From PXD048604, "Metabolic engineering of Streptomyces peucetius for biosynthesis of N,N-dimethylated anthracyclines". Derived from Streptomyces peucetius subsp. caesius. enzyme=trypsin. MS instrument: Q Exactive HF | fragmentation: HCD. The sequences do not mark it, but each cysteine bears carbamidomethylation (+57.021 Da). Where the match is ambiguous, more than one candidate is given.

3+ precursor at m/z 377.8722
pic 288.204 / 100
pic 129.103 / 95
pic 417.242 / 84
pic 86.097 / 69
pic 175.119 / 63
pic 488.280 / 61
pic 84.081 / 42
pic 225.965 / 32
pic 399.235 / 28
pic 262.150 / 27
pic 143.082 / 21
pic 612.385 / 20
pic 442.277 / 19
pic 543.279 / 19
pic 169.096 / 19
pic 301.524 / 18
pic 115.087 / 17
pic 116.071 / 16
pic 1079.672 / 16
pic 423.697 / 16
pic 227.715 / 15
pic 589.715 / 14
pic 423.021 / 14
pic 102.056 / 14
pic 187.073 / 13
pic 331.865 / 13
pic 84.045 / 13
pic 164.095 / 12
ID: LKGEDTAEIR
Match confidence: almost certain, 98%
Mods: none | Formula: C47H82N14O18 | Calculated monoisotopic mass: 1130.5932 Da | Mass error: +1.4 ppm | Intensity explained: 57% | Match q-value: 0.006 | Precursor neutral mass: 1130.595 Da | Order taken from the database: L1-D5
Annotation: 288.20 y2, 417.24 y3, 86.10 immonium L/I, 175.12 y1, 488.28 y4, 84.08 immonium K-17, 399.24 y3-18, 543.28 b5, 102.06 immonium E, 187.07 GE internal, 84.05 immonium E-18